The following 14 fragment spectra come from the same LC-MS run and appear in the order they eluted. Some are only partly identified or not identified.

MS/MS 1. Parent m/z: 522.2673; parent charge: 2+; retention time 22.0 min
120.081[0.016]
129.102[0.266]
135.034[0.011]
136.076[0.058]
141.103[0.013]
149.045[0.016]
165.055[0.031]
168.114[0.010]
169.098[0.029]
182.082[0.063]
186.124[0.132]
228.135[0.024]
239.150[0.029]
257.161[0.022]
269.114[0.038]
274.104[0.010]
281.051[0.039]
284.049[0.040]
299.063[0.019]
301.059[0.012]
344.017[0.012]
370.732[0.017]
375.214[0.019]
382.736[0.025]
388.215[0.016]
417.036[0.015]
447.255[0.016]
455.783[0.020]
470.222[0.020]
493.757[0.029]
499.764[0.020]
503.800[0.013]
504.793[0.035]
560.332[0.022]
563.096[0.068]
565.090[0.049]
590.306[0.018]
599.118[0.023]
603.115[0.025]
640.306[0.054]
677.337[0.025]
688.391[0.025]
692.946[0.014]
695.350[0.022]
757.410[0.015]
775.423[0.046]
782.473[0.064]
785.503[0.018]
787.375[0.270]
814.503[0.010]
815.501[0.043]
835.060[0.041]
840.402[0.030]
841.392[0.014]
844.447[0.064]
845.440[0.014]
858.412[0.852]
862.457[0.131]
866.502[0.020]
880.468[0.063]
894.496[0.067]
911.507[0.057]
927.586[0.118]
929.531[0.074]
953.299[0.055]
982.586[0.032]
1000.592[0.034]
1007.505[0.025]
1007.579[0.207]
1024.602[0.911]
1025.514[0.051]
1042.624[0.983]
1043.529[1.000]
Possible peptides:
1. GKAFRQSSY 0.99
Peak annotations:
y1: 182.082
y2: 269.114
y5: 640.306
y6: 787.375
y7: 858.412
y8++: 493.757
b2: 186.124
b3: 257.161
b5: 560.332
b6: 688.391
b7: 775.423
b7++: 388.215
b8: 862.457
y7-H2O: 840.402
y7-NH3: 841.392
b2-H2O: 168.114
b2-NH3: 169.098
b3-H2O: 239.150
b7-H2O: 757.410
b8-H2O: 844.447
precursor: 1043.529
int(AFR): 375.214
imm F: 120.081
imm Y: 136.076

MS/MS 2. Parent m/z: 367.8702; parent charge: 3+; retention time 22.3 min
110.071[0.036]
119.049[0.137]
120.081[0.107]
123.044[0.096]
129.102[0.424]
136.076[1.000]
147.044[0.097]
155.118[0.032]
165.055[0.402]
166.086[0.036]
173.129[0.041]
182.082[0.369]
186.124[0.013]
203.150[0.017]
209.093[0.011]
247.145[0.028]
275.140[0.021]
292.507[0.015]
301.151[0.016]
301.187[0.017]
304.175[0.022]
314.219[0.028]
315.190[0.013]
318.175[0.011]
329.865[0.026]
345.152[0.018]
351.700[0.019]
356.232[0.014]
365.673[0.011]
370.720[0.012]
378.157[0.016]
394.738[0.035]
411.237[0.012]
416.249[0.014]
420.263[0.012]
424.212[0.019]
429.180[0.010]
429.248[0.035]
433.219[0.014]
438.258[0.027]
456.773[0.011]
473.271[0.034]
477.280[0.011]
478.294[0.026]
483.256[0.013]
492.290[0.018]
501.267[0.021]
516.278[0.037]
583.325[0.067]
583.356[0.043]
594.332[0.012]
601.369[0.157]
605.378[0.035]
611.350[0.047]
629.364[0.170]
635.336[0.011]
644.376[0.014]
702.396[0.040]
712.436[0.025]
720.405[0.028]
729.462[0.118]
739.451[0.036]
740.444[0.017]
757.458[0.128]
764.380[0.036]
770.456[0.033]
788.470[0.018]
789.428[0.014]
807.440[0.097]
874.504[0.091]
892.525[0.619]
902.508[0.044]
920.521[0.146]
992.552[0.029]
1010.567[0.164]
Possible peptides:
1. KGKSDIKYY 0.98
Peak annotations:
y1: 182.082
b2: 186.124
b3: 314.219
b5: 516.278
b6: 629.364
b7: 757.458
b8: 920.521
b6-H2O: 611.350
b7-H2O: 739.451
b7-NH3++: 370.720
b8-H2O: 902.508
a6: 601.369
a7: 729.462
a8: 892.525
imm Y: 136.076

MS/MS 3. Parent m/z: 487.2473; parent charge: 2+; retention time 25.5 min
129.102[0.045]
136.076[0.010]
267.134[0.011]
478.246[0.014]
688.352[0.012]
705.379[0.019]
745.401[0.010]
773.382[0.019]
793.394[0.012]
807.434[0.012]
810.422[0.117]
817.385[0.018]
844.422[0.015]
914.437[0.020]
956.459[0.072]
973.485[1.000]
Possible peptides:
1. RAFSSRSY 0.90
Peak annotations:
y7: 817.385
b6: 705.379
b6-NH3: 688.352
precursor-H2O++: 478.246
precursor: 973.485
imm Y: 136.076

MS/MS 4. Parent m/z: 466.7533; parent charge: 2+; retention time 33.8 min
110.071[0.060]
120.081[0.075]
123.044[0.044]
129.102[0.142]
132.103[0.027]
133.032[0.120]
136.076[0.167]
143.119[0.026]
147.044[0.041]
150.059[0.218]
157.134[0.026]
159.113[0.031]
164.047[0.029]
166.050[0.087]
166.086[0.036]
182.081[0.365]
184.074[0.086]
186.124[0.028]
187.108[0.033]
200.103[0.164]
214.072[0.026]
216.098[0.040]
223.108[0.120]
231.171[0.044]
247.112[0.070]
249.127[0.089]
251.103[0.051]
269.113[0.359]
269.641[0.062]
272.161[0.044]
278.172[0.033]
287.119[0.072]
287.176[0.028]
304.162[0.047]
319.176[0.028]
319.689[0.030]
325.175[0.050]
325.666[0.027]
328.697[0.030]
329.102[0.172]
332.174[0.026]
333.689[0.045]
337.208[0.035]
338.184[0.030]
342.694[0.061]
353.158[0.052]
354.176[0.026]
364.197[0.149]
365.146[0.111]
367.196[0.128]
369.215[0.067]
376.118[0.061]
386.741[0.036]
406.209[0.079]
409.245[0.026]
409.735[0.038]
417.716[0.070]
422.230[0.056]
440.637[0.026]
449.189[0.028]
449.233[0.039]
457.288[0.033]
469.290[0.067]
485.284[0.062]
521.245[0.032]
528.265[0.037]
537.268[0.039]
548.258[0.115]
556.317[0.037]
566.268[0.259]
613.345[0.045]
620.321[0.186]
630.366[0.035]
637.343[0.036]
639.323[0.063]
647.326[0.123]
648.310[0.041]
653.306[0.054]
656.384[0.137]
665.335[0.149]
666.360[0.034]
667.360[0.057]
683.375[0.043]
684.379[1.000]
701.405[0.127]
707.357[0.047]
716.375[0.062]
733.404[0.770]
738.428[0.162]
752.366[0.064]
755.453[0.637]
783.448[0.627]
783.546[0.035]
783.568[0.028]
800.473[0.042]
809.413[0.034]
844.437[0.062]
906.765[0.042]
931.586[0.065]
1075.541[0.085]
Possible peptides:
1. AQIRSQVM 0.99
Peak annotations:
y1: 150.059
y2: 249.127
y5: 620.321
y6: 733.404
b2: 200.103
b4: 469.290
b5: 556.317
b6: 684.379
b6++: 342.694
b7: 783.448
y6-NH3: 716.375
y7-NH3: 844.437
y7-H2O++: 422.230
b6-H2O++: 333.689
a6: 656.384
a7: 755.453
int(QIRS): 485.284

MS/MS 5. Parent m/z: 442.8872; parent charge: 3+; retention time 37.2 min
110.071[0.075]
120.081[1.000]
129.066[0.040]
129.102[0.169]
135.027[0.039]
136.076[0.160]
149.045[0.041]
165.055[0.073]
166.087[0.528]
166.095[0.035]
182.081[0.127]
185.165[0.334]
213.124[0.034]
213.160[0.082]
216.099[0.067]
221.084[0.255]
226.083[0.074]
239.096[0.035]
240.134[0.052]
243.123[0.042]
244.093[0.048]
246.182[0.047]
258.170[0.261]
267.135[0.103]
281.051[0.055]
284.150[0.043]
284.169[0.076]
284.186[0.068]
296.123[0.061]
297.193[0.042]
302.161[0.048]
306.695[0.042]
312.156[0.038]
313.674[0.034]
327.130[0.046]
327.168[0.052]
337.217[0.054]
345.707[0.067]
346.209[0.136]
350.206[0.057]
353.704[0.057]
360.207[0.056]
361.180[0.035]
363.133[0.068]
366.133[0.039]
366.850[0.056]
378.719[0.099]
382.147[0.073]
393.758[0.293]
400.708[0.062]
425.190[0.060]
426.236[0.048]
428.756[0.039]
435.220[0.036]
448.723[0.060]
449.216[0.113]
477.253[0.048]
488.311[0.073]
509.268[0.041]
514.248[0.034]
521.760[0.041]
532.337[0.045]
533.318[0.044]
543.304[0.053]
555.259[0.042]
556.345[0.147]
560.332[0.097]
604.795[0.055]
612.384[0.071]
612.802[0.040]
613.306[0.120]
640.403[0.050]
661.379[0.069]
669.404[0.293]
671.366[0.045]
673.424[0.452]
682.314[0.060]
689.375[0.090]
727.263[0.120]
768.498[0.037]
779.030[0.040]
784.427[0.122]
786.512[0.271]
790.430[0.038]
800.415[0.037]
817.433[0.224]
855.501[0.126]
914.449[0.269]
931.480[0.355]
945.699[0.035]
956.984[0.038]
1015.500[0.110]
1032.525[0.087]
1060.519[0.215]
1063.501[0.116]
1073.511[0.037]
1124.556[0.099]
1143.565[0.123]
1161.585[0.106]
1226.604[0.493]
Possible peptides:
1. RKFQEQNETF 0.99
Peak annotations:
y1: 166.087
y2: 267.135
b4: 560.332
b5: 689.375
b6: 817.433
b7: 931.480
b8: 1060.519
b4-NH3: 543.304
b5-H2O: 671.366
b6-NH3: 800.415
b6-NH3++: 400.708
b7-NH3: 914.449
b8-H2O++: 521.760
b9-H2O: 1143.565
a4: 532.337
a5: 661.379
a8: 1032.525
imm F: 120.081

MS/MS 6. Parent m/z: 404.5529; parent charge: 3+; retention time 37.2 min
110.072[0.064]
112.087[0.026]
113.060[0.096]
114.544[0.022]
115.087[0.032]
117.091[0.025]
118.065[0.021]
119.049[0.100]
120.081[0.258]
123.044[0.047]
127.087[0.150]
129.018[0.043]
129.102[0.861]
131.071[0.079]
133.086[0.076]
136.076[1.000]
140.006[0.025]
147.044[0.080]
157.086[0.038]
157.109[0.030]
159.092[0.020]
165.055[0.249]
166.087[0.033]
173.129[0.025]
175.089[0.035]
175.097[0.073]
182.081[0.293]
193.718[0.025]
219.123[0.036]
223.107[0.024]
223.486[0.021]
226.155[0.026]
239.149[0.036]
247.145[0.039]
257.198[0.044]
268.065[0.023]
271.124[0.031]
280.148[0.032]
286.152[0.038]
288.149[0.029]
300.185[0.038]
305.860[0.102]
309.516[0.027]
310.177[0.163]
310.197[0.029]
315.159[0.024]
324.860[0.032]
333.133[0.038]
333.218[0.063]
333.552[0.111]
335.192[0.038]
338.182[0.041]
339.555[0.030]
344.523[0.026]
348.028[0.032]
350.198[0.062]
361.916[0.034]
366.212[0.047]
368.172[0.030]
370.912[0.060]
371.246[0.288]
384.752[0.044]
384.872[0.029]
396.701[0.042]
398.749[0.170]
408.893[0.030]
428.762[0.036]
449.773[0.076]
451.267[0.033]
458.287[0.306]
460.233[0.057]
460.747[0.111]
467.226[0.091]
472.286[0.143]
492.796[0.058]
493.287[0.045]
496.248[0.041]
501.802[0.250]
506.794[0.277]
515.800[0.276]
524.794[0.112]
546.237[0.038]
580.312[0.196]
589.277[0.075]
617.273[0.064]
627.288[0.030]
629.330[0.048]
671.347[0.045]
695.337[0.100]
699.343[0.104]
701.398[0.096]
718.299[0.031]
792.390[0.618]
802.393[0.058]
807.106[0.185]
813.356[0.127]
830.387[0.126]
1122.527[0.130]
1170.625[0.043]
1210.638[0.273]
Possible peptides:
1. YKKPDLERY 0.99
Peak annotations:
y1: 182.081
y2: 338.182
y3: 467.226
y4: 580.312
y5: 695.337
y6: 792.390
y6++: 396.701
y7++: 460.747
y8++: 524.794
y8+++: 350.198
imm R-NH3: 112.087
imm Y: 136.076

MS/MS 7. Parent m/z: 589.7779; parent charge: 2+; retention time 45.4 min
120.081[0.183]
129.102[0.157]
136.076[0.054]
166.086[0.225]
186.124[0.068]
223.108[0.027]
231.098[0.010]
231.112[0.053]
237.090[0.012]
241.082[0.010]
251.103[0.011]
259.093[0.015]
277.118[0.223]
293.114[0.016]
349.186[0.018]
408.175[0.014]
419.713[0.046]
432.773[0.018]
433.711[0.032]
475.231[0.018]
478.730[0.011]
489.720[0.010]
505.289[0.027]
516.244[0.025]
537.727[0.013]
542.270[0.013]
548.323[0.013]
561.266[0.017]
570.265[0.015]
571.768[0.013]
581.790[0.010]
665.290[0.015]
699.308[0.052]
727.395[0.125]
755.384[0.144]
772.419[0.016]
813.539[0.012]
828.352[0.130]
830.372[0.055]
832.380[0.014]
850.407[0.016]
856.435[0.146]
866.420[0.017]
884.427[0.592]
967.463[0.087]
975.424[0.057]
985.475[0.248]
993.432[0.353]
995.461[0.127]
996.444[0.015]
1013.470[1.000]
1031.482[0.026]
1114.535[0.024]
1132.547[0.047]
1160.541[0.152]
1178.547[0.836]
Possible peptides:
1. GKYRSYEEF 0.99
Peak annotations:
y1: 166.086
y6: 830.372
y7: 993.432
y8++: 561.266
b2: 186.124
b3: 349.186
b4: 505.289
b6: 755.384
b7: 884.427
b8: 1013.470
y2-H2O: 277.118
y7-H2O: 975.424
b7-H2O: 866.420
b7-H2O++: 433.711
b8-H2O: 995.461
b8-NH3: 996.444
a6: 727.395
a7: 856.435
a8: 985.475
precursor: 1178.547
int(SY-CO): 223.108
int(EE-CO): 231.098
int(EE-H2O): 241.082
int(SY): 251.103
int(EE): 259.093
int(YE): 293.114
int(YRSY): 570.265
imm F: 120.081
imm Y: 136.076

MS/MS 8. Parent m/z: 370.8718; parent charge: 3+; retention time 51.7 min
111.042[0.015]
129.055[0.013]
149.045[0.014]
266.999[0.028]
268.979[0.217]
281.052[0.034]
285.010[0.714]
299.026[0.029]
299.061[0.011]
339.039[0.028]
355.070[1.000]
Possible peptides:
1. MKILTERGY 0.60
2. another sequence or form 0.40
Peak annotations: none

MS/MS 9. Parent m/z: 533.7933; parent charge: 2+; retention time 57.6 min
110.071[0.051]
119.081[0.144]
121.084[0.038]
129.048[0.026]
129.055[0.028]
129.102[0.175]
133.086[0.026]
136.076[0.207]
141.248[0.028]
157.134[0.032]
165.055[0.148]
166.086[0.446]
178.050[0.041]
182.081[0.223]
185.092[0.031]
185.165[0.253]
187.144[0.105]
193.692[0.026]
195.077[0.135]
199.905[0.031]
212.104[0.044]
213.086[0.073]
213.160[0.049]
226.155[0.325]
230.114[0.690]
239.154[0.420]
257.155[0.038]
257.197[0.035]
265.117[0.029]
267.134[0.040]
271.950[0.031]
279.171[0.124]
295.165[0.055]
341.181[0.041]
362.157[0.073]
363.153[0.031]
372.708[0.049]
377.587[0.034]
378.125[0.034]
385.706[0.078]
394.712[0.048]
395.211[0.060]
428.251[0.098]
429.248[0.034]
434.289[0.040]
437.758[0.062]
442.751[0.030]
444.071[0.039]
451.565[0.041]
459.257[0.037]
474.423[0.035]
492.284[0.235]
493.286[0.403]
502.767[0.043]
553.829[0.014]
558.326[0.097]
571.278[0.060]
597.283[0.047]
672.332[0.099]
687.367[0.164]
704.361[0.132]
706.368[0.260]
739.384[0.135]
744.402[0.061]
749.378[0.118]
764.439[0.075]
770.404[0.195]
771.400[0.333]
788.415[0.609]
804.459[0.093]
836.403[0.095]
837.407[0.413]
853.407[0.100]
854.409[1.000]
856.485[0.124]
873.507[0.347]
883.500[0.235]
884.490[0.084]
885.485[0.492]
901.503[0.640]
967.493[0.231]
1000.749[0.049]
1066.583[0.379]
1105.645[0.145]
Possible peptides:
1. KKSDVETIF 0.99
Peak annotations:
y1: 166.086
y2: 279.171
b2: 257.197
b4: 459.257
b5: 558.326
b6: 687.367
b7: 788.415
b7++: 394.712
b8: 901.503
b7-H2O: 770.404
b7-H2O++: 385.706
a8: 873.507
precursor: 1066.583

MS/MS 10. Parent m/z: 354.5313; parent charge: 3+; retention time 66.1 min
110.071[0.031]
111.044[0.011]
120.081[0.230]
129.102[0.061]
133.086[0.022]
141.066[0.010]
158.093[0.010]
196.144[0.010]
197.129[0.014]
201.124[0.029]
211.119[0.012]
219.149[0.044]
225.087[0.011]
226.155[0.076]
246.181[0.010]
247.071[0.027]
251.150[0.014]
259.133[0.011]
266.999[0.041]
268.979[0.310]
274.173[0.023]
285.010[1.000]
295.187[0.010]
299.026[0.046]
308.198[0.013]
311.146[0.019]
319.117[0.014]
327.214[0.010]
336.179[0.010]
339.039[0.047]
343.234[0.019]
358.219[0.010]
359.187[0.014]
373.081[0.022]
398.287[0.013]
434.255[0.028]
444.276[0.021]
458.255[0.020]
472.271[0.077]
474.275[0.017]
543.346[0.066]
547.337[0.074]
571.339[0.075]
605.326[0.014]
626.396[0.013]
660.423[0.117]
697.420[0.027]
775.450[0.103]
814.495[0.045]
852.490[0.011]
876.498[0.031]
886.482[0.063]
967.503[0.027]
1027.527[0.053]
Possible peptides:
1. NATDLLRKM 0.90
Peak annotations:
y3: 434.255
y4: 547.337
y4++: 274.173
y5: 660.423
y6: 775.450
y7: 876.498
y8++: 474.275
a2: 158.093

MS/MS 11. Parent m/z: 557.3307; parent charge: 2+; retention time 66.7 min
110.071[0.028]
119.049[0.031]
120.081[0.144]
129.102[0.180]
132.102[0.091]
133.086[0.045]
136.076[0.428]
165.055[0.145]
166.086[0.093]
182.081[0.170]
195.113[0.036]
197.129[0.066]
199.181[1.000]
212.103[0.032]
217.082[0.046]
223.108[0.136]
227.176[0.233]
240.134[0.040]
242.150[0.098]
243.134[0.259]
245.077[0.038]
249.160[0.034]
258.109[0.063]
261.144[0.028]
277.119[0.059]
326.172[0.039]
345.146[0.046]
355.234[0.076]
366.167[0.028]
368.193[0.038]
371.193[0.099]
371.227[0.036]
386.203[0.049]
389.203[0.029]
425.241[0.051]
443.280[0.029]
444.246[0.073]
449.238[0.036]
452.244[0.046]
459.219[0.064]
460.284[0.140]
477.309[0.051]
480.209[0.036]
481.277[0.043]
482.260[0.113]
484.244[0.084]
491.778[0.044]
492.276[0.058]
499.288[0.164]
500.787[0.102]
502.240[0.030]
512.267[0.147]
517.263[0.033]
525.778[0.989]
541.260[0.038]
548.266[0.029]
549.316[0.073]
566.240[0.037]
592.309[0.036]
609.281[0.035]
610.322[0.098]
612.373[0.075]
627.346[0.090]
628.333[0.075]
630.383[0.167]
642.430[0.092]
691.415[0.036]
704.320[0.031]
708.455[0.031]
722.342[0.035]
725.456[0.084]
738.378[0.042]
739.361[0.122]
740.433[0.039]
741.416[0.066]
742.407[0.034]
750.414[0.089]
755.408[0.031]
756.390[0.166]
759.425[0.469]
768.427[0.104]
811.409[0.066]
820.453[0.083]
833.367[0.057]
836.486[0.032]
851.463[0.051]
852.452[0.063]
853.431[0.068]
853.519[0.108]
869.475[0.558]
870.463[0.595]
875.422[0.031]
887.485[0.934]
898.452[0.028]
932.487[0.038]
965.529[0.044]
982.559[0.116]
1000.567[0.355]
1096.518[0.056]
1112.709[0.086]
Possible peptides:
1. ILQEKLQEI 0.99
Peak annotations:
y1: 132.102
y2: 261.144
y3: 389.203
y5: 630.383
y6: 759.425
y7: 887.485
y7++: 444.246
y8: 1000.567
y8++: 500.787
b2: 227.176
b3: 355.234
b5: 612.373
b6: 725.456
b7: 853.519
b8: 982.559
b8++: 491.778
y2-H2O: 243.134
y3-H2O: 371.193
y6-H2O: 741.416
y7-H2O: 869.475
y7-NH3: 870.463
y8-NH3++: 492.276
b7-NH3: 836.486
b8-NH3: 965.529
a2: 199.181
int(LQ): 242.150
int(QE): 258.109
int(QEK-H2O): 368.193
int(EKL): 371.227
int(QEK): 386.203
int(LQEK): 499.288

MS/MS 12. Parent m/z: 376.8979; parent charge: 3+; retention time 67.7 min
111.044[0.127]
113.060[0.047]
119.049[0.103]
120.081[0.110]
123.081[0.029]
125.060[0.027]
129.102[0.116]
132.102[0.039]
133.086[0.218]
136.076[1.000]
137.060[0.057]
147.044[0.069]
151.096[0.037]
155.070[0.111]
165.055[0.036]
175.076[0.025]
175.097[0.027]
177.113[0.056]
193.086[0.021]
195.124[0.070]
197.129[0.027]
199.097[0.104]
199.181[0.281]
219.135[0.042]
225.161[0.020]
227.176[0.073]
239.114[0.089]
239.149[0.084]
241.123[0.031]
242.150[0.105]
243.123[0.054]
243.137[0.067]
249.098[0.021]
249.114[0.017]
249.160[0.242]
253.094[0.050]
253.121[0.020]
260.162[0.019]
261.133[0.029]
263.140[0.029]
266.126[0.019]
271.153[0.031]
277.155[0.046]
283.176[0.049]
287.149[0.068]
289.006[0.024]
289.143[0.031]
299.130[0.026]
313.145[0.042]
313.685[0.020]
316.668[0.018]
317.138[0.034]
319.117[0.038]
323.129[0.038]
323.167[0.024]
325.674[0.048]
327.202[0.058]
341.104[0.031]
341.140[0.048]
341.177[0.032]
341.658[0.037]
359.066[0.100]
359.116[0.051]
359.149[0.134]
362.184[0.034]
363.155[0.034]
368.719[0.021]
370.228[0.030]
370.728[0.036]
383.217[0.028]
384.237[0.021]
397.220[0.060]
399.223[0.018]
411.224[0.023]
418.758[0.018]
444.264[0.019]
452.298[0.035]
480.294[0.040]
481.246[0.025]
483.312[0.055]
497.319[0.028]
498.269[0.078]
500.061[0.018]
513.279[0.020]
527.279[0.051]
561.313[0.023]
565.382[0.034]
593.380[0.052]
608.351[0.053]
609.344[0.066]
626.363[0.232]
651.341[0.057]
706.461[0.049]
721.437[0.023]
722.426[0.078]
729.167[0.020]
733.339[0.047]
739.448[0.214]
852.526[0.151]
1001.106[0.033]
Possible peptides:
1. YLLLKTHQL 0.99
Peak annotations:
y1: 132.102
y2: 260.162
y3: 397.220
y4: 498.269
y5: 626.363
y5++: 313.685
y6: 739.448
y6++: 370.228
y7: 852.526
y8++: 483.312
b2: 277.155
y2-H2O: 242.150
y2-NH3: 243.137
y4-NH3: 481.246
y4-NH3++: 241.123
y5-H2O: 608.351
y6-H2O: 721.437
y6-NH3: 722.426
a2: 249.160
int(LKTH): 480.294
imm Y: 136.076

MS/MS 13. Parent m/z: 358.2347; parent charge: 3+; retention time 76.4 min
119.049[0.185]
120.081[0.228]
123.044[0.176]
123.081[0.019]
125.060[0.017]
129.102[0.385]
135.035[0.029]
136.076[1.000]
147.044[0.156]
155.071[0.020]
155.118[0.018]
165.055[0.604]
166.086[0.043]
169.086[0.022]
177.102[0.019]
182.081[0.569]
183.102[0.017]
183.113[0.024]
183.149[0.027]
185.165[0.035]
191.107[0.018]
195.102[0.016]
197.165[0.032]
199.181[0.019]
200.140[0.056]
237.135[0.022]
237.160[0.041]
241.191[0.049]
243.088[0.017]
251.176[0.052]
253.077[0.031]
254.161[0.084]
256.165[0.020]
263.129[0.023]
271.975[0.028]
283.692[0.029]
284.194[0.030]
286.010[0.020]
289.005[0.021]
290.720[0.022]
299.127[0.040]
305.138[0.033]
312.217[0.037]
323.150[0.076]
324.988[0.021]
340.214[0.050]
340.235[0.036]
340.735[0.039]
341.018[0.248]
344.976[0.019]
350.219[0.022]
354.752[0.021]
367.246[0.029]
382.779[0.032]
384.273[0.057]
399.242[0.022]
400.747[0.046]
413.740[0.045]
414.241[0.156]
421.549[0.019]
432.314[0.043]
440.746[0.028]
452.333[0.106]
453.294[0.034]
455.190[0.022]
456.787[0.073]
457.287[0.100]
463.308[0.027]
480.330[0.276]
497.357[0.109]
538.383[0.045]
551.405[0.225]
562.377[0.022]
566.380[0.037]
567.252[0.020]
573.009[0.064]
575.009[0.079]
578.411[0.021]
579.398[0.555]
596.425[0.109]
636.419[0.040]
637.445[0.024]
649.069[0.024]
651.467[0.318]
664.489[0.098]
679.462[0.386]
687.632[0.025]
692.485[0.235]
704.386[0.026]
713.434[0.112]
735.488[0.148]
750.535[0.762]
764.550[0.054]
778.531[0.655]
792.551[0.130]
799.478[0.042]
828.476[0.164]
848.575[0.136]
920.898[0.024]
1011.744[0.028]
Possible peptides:
1. AKPRLLVLY 0.99
Peak annotations:
y1: 182.081
b2: 200.140
b4: 453.294
b5: 566.380
b5++: 283.692
b6: 679.462
b6++: 340.235
b7: 778.531
b2-NH3: 183.113
a5: 538.383
a6: 651.467
a7: 750.535
int(PRL): 367.246
int(PRLL): 480.330
int(PRLLV): 579.398
int(PRLLVL): 692.485
imm Y: 136.076

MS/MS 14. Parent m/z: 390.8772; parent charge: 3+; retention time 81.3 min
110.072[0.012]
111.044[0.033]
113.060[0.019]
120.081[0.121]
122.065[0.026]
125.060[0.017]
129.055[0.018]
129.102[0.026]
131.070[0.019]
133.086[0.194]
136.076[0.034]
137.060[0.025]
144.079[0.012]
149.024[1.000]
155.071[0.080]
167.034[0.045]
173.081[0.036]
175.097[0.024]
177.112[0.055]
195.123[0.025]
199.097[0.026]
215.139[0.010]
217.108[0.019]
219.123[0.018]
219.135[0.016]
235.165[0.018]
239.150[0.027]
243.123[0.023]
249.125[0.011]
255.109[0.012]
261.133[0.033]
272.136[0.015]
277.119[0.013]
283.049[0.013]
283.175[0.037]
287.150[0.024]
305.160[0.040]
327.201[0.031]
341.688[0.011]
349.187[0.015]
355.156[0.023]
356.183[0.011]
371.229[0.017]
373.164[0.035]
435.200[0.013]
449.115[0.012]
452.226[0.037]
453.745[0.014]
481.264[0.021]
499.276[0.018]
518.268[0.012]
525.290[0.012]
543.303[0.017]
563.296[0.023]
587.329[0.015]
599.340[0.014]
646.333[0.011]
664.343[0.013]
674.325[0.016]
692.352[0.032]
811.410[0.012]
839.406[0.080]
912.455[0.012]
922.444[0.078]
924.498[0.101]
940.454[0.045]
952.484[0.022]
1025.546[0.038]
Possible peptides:
1. DRYKFEITV 0.90
Peak annotations:
y2: 219.135
b2: 272.136
b3: 435.200
b4: 563.296
b6: 839.406
b7: 952.484
b2-NH3: 255.109
b5-H2O: 692.352
b8-H2O++: 518.268
a6: 811.410
a7: 924.498
imm F: 120.081
imm Y: 136.076

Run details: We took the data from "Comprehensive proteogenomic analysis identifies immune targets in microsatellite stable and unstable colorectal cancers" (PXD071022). The sample is from Homo sapiens. Note that the peptides were measured with no protease digestion. The mass spectrometer was Orbitrap Ascend.